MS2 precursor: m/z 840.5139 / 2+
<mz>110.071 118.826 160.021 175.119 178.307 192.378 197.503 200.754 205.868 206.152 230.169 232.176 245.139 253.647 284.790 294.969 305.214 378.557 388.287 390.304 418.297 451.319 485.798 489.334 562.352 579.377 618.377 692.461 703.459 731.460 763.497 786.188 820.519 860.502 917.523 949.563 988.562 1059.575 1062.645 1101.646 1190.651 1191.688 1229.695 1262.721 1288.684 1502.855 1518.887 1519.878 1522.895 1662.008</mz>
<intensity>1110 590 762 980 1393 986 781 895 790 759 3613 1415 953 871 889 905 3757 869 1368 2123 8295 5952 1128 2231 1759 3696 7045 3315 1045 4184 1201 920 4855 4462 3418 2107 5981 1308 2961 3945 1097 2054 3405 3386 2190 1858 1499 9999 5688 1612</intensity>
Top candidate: [+304.2071]-LAELEGALQK[+304.2071], probability 99%
Modified residues: a TMTpro tag on the N-terminus and a TMTpro tag on K10
Molecular formula: C63[13C]14H132N14[15N]4O22
Calculated mass: 1679.0115 Da
Precursor mass error: +1.1 ppm
Intensity explained: 62%
Backbone bonds with an ion: 9 of 9
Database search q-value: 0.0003
Ions assigned: 305.21 -> cleaved tag | 390.30 -> a1 | 418.30 -> b1 | 451.32 -> y1 | 489.33 -> b2 | 562.35 -> y2-NH3 | 579.38 -> y2 | 618.38 -> b3 | 692.46 -> y3 | 731.46 -> b4 | 763.50 -> y4 | 820.52 -> y5 | 860.50 -> b5 | 917.52 -> b6 | 949.56 -> y6 | 988.56 -> b7 | 1062.65 -> y7 | 1101.65 -> b8 | 1191.69 -> y8 | 1229.70 -> b9 | 1262.72 -> y9

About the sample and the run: Organism: Mus musculus. Conditions of this sample: strain: C57BL/6J; genotype: wild type; mixed in run: ages 6, 15, 24 and 30 months. Digestion of the proteins employed trypsin. Mass spectrometer used: Orbitrap Fusion Lumos.